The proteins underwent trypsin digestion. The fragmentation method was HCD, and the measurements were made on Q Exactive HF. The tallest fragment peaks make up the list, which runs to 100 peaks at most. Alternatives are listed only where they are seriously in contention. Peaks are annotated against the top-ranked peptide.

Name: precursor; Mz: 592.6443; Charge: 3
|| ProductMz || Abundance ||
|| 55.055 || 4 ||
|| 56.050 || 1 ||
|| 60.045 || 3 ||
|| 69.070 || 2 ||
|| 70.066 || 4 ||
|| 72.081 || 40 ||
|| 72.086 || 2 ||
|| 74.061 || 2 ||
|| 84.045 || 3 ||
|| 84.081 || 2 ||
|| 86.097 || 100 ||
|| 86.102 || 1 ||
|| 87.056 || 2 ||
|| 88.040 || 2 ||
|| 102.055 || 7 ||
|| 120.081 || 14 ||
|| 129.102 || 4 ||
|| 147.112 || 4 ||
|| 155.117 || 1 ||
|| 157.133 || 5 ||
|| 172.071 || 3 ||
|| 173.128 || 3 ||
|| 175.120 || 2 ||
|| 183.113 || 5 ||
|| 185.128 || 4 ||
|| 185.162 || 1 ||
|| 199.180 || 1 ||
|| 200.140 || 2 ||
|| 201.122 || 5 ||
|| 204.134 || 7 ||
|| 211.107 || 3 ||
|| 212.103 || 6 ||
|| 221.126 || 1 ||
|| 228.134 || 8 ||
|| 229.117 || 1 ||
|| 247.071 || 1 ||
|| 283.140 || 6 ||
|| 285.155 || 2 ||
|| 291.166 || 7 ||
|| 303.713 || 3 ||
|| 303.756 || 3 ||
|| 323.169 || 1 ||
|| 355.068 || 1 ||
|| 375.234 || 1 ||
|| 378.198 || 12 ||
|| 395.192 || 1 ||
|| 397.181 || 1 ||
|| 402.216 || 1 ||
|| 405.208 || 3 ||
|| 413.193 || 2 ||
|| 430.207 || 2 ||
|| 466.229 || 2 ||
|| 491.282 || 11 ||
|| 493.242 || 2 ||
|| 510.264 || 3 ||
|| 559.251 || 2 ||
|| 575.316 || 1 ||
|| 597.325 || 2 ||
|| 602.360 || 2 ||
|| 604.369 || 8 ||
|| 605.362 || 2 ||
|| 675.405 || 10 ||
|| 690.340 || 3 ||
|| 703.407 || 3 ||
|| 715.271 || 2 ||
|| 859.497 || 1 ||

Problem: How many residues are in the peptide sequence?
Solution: A total of 17 residues.

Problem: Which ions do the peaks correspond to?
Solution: {"147.11": "y1 +K", "74.06": "y1^2+", "204.13": "y2 +G", "291.17": "y3 +S", "378.20": "y4 +S", "491.28": "y5 +L", "604.37": "y6 +L", "675.41": "y7 +A", "228.13": "b2 +IN", "510.26": "b5 +PNA", "129.10": "y1-H2O", "211.11": "b2-NH3", "493.24": "b5-NH3", "200.14": "a2", "157.13": "internal-LA-CO", "173.13": "internal-SL-CO", "183.11": "internal-SL-H2O", "185.13": "internal-LA", "201.12": "internal-SL", "212.10": "internal-NP", "283.14": "internal-PNA", "397.18": "internal-NPNA", "430.21": "internal-PNAF", "559.25": "internal-PNAFE", "60.05": "immonium S", "70.07": "immonium P", "84.05": "immonium E-H2O", "84.08": "immonium K-NH3", "86.10": "immonium L/I", "87.06": "immonium N", "88.04": "immonium D", "102.06": "immonium E", "120.08": "immonium F"}

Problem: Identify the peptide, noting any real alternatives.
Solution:
  INPNAFEDSLALLSSGK [99%]

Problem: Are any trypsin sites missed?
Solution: No site was missed.

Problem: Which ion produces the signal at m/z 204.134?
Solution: m/z 204.134: y2, the last 2 residues (GK), charge 1+.

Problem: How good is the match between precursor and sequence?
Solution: Using the theoretical m/z of 592.6440, one obtains an error of +0.5 ppm.

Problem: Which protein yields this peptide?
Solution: Threonine dehydrogenase or Mannitol dehydrogenase (Mdh) (FTRO_0013510, A0A3F3GZ18), residues 283 to 299.